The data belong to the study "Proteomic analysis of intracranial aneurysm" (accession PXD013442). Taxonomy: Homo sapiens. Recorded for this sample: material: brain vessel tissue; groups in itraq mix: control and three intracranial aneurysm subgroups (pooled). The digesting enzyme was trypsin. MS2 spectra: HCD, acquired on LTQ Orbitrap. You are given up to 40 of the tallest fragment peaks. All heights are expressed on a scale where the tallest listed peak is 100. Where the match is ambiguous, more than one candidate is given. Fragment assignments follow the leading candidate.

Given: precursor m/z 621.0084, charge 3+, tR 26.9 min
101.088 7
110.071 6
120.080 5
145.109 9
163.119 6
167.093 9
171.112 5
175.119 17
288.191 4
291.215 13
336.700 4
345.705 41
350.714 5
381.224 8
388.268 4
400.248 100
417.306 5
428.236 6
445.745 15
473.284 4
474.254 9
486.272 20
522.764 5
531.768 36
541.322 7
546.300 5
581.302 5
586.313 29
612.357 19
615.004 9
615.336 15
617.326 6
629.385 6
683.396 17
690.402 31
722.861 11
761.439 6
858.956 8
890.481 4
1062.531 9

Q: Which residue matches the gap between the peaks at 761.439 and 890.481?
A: The distance between the peaks is 129.042, which fits the residue mass of glutamate (E), 129.043.

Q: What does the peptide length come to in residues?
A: It has 15 residues.

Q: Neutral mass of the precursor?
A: 1860.003 Da [(m/z − 1.00728) × 3].

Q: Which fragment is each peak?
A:
y1 +R 175.119
y5 629.385
y6^2 +A 350.714
y7^2 +V 400.248
y9^2 +GD 486.272
y11^2 +AE 586.313
y14^2 +ASD 722.861
b1 +(+144.10)-K(+144.10) 417.306
b3^2 +AS 288.191
b4 +D 690.402
b4^2 345.705
b5 +A 761.439
b5^2 381.224
b6 +E 890.481
b6^2 445.745
b7^2 +G 474.254
b8 +D 1062.531
b8^2 531.768
b9^2 +V 581.302
y3-17 428.236
y4-17 541.322
y5-17 612.357
y6-17 683.396
b4-18^2 336.700
b8-18^2 522.764
parent-18^3 615.004
parent-17^3 615.336
int VA 171.112
whole tag 145.109

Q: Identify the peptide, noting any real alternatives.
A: (+144.10)-K(+144.10)ASDAEGDVAALNRR (high)

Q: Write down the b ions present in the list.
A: b1, b3, b4, b5, b6, b7, b8 and b9.